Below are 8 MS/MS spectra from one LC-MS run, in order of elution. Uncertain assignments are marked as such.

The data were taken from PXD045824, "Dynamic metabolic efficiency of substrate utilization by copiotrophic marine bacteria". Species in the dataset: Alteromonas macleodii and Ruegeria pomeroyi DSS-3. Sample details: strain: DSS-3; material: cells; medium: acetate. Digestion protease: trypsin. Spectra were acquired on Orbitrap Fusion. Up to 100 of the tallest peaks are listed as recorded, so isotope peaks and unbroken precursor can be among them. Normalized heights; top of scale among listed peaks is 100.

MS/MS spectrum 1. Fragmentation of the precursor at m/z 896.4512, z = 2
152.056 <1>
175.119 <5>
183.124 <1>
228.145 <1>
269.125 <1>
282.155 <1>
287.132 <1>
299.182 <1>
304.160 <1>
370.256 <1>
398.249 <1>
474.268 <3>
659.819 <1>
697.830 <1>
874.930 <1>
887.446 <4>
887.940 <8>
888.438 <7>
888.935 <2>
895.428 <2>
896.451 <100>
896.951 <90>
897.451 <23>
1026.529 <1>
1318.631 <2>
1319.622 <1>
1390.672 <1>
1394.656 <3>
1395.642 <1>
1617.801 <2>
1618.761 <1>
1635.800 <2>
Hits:
- RAAVPSGASTGAYEAVER	0.90
PTMs: none
Annotated peaks: 175.119 [y1], 228.145 [b2], 282.155 [b3-NH3], 287.132 [y2-NH3], 299.182 [b3], 304.160 [y2], 370.256 [a4], 398.249 [b4], 474.268 [y4], 659.819 [b14²⁺], 697.830 [y14²⁺], 887.446 [p-H2O²⁺], 887.940 [p-NH3²⁺], 888.438 [p-NH3²⁺+i], 888.935 [p-NH3²⁺+2i], 896.451 [p²⁺], 896.951 [p²⁺+i], 897.451 [p²⁺+2i], 1026.529 [b12], 1318.631 [b14], 1394.656 [y14], 1617.801 [b17], 1618.761 [y17-NH3], 1635.800 [y17]

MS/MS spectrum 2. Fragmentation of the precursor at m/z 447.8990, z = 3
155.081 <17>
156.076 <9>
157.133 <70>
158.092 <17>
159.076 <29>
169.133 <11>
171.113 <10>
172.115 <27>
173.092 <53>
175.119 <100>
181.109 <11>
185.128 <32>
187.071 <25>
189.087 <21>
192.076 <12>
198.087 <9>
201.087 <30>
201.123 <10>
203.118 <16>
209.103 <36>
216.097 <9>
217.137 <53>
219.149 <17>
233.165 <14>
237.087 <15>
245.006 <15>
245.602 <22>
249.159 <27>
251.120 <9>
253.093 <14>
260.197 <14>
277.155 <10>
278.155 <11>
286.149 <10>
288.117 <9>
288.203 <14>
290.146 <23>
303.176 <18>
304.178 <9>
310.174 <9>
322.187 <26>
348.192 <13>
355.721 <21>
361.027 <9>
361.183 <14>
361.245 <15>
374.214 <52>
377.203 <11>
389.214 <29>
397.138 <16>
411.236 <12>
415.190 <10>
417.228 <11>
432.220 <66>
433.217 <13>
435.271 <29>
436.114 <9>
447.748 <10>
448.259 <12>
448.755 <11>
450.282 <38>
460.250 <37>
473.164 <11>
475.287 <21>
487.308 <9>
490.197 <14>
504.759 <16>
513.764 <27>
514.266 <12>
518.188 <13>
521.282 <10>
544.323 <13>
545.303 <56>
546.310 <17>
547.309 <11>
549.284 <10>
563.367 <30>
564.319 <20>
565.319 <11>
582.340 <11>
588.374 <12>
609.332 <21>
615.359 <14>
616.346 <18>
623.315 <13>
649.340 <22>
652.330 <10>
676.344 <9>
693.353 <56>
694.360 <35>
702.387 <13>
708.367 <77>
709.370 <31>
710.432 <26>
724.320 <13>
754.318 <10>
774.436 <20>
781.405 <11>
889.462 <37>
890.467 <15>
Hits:
- MLAHN[+0.9840]GEINTLK	0.90
PTMs: deamidation on N5
Annotated peaks: 217.137 [a2], 260.197 [y2], 361.245 [y3], 475.287 [y4], 504.759 [y9-H2O²⁺], 513.764 [y9²⁺], 514.266 [y9²⁺+i], 549.284 [y10²⁺], 588.374 [y5], 754.318 [b7], 774.436 [y7], 889.462 [y8], 890.467 [y8+i]

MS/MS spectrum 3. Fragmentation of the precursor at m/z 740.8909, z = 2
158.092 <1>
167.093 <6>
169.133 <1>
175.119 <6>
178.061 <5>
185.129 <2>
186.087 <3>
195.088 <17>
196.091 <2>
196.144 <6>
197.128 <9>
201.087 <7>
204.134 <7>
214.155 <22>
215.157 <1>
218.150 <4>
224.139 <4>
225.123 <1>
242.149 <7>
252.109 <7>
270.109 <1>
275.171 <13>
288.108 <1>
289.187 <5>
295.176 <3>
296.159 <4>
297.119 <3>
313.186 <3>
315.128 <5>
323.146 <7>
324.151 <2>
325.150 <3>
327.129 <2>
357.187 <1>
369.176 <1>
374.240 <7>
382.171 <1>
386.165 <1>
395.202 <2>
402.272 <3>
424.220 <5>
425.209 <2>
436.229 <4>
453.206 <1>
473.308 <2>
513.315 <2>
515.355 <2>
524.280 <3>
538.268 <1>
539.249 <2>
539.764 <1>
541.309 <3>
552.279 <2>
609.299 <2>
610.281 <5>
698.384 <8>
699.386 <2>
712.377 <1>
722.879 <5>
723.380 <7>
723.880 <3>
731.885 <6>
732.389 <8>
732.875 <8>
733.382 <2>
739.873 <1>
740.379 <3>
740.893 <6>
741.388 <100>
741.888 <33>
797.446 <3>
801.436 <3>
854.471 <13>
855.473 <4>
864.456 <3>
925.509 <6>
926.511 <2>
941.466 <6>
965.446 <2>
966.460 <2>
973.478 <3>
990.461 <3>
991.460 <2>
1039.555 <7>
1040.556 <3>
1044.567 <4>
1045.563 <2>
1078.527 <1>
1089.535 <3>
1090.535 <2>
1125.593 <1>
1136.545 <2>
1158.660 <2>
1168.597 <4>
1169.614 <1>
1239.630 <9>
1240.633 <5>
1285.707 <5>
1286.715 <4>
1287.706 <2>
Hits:
- QIAENAGVD[-18.0106]GAVVAGK	0.85
PTMs: dehydration on D9
Annotated peaks: 158.092 [internal NA-CO], 185.129 [internal IA], 186.087 [internal NA], 201.087 [internal AE], 204.134 [y2], 214.155 [a2], 215.157 [a2+i], 224.139 [b2-H2O], 225.123 [b2-NH3], 242.149 [b2], 275.171 [y3], 295.176 [b3-H2O], 296.159 [b3-NH3], 297.119 [internal AEN-H2O], 313.186 [b3], 315.128 [internal AEN], 325.150 [internal AGVD[-18.0106]], 374.240 [y4], 386.165 [internal AENA], 424.220 [b4-H2O], 473.308 [y5], 539.249 [b5-NH3], 609.299 [b6-H2O], 610.281 [b6-NH3], 698.384 [y8], 699.386 [y8+i], 731.885 [p-H2O²⁺], 732.389 [p-H2O²⁺+i], 740.893 [p²⁺], 797.446 [y9], 854.471 [y10], 855.473 [y10+i], 925.509 [y11], 926.511 [y11+i], 990.461 [b11-H2O], 991.460 [b11-H2O+i], 1039.555 [y12], 1040.556 [y12+i], 1089.535 [b12-H2O], 1090.535 [b12-H2O+i], 1168.597 [y13], 1239.630 [y14], 1240.633 [y14+i]

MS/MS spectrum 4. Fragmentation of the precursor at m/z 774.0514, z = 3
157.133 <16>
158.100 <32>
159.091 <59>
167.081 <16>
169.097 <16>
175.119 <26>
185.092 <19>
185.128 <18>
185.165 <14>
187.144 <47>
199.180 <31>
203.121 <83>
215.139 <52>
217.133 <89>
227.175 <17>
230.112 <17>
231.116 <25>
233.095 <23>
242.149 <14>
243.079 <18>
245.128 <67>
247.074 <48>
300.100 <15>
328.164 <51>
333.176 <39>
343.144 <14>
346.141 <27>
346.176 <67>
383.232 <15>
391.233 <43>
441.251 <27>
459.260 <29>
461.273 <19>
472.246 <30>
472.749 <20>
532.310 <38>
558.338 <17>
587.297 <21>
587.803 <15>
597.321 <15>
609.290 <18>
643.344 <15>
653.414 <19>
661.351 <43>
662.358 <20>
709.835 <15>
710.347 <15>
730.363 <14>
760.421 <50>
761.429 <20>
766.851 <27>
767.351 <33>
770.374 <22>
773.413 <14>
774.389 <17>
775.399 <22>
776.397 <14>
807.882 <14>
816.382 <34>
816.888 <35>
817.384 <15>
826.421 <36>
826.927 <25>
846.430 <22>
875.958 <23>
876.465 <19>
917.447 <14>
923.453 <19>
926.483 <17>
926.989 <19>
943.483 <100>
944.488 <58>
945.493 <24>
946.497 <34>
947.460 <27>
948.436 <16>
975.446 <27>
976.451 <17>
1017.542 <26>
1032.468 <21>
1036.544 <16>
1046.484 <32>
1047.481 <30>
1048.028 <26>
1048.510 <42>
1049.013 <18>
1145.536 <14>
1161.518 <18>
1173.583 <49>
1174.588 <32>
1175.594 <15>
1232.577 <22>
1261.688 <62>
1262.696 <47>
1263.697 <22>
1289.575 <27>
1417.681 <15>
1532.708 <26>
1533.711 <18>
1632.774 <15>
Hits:
- MVPFTIVN[+0.9840]GGNGDAWVEAKGEK	0.70
- MVPFTIVNGGN[+0.9840]GDAWVEAKGEK	0.30
Localization is not certain.
Annotated peaks (first sequence): 159.091 [imm W], 203.121 [a2], 231.116 [b2], 328.164 [b3], 333.176 [y3], 346.176 [internal PFT], 459.260 [internal PFTI], 461.273 [y4], 532.310 [y5], 643.344 [y6-H2O], 661.351 [y6], 662.358 [y6+i], 730.363 [y21³⁺], 760.421 [y7], 761.429 [y7+i], 766.851 [y15²⁺], 767.351 [y15²⁺+i], 807.882 [y16-NH3²⁺], 816.382 [y16²⁺], 816.888 [y16²⁺+i], 817.384 [y16²⁺+2i], 923.453 [y18²⁺], 946.497 [y8], 1017.542 [y9], 1417.681 [y14], 1532.708 [y15], 1533.711 [y15+i]

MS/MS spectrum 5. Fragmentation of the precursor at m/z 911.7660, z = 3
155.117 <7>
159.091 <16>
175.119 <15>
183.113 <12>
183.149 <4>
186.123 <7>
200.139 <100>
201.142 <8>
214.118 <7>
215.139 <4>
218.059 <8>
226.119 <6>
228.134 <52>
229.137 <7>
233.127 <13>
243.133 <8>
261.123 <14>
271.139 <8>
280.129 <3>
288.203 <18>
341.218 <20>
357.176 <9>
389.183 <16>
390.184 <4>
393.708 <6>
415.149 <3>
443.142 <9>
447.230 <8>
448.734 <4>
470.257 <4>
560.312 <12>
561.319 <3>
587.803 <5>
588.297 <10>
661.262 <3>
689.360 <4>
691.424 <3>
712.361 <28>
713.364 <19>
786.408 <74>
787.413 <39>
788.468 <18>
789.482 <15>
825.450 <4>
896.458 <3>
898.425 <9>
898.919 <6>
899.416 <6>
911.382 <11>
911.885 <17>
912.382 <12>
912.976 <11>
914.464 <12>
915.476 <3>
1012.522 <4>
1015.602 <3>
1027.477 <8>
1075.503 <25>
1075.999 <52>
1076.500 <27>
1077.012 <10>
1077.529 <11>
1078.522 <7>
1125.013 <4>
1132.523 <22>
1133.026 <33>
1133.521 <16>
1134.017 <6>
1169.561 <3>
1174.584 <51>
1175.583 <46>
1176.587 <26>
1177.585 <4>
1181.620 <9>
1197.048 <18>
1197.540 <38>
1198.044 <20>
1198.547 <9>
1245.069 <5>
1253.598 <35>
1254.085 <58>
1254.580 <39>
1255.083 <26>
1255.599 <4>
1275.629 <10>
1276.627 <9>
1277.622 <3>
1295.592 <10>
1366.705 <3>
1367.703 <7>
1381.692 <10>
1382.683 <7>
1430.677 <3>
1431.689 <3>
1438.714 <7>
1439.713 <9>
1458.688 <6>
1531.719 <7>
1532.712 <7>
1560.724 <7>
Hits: no confident match

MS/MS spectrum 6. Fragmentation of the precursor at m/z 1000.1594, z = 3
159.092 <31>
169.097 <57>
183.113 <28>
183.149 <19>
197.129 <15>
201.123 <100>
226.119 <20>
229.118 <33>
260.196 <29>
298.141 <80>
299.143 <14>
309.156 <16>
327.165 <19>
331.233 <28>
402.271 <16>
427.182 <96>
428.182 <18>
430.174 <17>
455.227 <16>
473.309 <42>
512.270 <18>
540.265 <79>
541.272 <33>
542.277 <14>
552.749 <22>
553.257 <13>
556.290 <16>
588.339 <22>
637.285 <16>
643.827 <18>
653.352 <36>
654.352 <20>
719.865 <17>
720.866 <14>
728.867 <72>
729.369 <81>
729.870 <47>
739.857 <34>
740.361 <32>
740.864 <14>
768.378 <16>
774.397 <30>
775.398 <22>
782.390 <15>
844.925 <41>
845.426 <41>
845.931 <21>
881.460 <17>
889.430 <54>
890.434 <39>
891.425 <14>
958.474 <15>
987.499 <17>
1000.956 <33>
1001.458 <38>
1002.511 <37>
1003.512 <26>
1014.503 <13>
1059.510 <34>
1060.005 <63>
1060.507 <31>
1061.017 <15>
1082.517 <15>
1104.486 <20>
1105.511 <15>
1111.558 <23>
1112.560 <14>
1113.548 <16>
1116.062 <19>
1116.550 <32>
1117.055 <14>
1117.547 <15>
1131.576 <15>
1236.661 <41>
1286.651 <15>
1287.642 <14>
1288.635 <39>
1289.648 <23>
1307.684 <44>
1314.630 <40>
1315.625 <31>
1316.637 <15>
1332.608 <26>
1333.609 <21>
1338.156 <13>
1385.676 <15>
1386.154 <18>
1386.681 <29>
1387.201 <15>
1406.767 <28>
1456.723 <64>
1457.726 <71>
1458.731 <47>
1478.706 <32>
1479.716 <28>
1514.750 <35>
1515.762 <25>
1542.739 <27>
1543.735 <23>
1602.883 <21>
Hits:
- EVPAEELIWQDPIPAGTQIDADDAAALK, carrying a sodium ion in place of a proton (+21.982 Da) at an undetermined site	0.90
Annotated peaks: 159.092 [imm W], 201.123 [a2], 226.119 [internal PAG], 229.118 [b2], 260.196 [y2], 298.141 [internal PAE], 299.143 [internal PAE+i], 327.165 [internal PAGT], 331.233 [y3], 402.271 [y4], 427.182 [internal PAEE], 428.182 [internal PAEE+i], 455.227 [internal PAGTQ], 473.309 [y5], 540.265 [internal PAEEL], 541.272 [internal PAEEL+i], 542.277 [internal PAEEL+2i], 588.339 [y6], 637.285 [b6-H2O], 653.352 [internal PAEELI], 654.352 [internal PAEELI+i], 719.865 [y15-H2O²⁺], 728.867 [y15²⁺], 729.369 [y15²⁺+i], 729.870 [y15²⁺+2i], 768.378 [b7], 774.397 [y8], 775.398 [y8+i], 881.460 [b8], 889.430 [y9], 890.434 [y9+i], 1002.511 [y10], 1003.512 [y10+i], 1059.510 [y20²⁺], 1060.005 [y20²⁺+i], 1060.507 [y20²⁺+2i], 1061.017 [y20²⁺+3i], 1113.548 [y11-NH3], 1116.062 [y21²⁺], 1288.635 [y13], 1289.648 [y13+i], 1332.608 [b11], 1333.609 [b11+i], 1385.676 [y26²⁺], 1456.723 [y15], 1457.726 [y15+i], 1458.731 [y15+2i], 1514.750 [a13], 1515.762 [a13+i], 1542.739 [b13], 1543.735 [b13+i]

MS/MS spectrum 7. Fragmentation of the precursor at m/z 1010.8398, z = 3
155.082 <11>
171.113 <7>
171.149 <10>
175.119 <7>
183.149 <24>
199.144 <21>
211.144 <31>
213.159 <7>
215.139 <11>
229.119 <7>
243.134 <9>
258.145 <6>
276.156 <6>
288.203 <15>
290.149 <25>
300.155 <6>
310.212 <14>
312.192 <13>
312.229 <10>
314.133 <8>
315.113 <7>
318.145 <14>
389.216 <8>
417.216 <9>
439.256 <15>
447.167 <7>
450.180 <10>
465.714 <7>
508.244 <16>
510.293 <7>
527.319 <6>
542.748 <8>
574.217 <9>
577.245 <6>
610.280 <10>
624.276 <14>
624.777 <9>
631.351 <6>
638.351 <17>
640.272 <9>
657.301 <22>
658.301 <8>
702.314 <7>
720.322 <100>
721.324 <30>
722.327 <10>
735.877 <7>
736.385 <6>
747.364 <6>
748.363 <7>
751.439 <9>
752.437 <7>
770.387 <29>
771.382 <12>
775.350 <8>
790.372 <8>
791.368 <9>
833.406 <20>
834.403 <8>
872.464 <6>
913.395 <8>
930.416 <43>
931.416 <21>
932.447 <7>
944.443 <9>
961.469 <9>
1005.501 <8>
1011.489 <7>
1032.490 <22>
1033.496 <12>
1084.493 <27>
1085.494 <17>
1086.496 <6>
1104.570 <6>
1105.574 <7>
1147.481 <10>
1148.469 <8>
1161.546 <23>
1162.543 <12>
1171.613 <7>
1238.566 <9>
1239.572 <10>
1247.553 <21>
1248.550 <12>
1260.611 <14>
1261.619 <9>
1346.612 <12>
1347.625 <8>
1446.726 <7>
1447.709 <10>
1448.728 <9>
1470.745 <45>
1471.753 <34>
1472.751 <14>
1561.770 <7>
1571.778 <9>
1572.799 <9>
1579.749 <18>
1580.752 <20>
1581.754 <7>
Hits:
- PITC[+57.0215]NAIC[+57.0215]PGYVLTPLVEAQIPDTMEK	0.99
PTMs: carbamidomethylation on C4 and carbamidomethylation on C8
Annotated peaks: 155.082 [internal PG], 183.149 [a2], 211.144 [b2], 213.159 [internal VL], 215.139 [internal IT], 229.119 [internal VE], 258.145 [y2-H2O], 276.156 [y2], 300.155 [internal VEA], 310.212 [internal PLV], 312.192 [b3], 314.133 [internal PDT], 315.113 [internal C[+57.0215]PG], 318.145 [internal PGY], 417.216 [internal PGYV], 439.256 [internal PLVE], 447.167 [internal TC[+57.0215]NA], 508.244 [y4], 510.293 [internal PLVEA], 574.217 [internal PDTME], 638.351 [internal PLVEAQ], 640.272 [b6-NH3], 657.301 [b6], 658.301 [b6+i], 702.314 [y6-H2O], 720.322 [y6], 721.324 [y6+i], 722.327 [y6+2i], 735.877 [y13²⁺], 770.387 [b7], 833.406 [y7], 834.403 [y7+i], 913.395 [b8-NH3], 930.416 [b8], 931.416 [b8+i], 944.443 [y8-NH3], 961.469 [y8], 1032.490 [y9], 1033.496 [y9+i], 1084.493 [b10], 1085.494 [b10+i], 1086.496 [b10+2i], 1161.546 [y10], 1162.543 [y10+i], 1247.553 [b11], 1248.550 [b11+i], 1260.611 [y11], 1261.619 [y11+i], 1346.612 [b12], 1347.625 [b12+i], 1470.745 [y13], 1471.753 [y13+i], 1472.751 [y13+2i], 1571.778 [y14]

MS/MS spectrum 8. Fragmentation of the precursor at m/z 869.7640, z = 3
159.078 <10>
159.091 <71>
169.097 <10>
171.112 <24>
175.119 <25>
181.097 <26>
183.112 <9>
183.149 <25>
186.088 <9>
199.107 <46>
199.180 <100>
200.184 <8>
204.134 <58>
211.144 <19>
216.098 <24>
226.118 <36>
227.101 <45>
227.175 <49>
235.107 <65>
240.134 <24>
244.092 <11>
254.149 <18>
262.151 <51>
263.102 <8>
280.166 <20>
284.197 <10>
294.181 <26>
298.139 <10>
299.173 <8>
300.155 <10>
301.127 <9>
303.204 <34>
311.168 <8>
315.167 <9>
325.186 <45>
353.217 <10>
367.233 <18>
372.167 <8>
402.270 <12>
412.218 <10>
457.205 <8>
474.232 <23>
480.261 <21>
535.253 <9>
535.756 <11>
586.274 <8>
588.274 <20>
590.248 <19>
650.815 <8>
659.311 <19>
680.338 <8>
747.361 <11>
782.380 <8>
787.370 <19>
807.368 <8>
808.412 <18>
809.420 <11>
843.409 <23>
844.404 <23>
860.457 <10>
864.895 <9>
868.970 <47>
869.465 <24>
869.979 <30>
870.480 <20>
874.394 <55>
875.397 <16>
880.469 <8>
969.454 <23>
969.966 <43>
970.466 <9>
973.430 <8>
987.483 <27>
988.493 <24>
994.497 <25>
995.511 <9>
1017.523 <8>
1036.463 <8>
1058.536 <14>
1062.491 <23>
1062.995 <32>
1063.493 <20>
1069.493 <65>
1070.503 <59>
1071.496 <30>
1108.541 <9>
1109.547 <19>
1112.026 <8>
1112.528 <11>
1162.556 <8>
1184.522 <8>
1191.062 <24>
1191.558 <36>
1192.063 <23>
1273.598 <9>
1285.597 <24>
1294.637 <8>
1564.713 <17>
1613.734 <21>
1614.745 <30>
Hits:
- LLGTVGEPINPEAWNWYNEVVGK + a sodium ion in place of a proton (+21.982 Da) (site open)	0.90
Annotated peaks: 159.091 [imm W], 199.180 [a2], 200.184 [a2+i], 204.134 [y2], 227.175 [b2], 284.197 [b3], 303.204 [y3], 315.167 [internal GTVG], 325.186 [internal PIN], 367.233 [b4-H2O], 372.167 [internal AWN], 402.270 [y4], 807.368 [y13²⁺], 808.412 [y7], 809.420 [y7+i], 969.454 [y16²⁺], 994.497 [y8], 1062.491 [y18²⁺], 1062.995 [y18²⁺+i], 1063.493 [y18²⁺+2i], 1108.541 [y9], 1112.026 [y19²⁺], 1112.528 [y19²⁺+i], 1162.556 [y20²⁺], 1191.062 [y21²⁺], 1191.558 [y21²⁺+i], 1192.063 [y21²⁺+2i], 1613.734 [y13], 1614.745 [y13+i]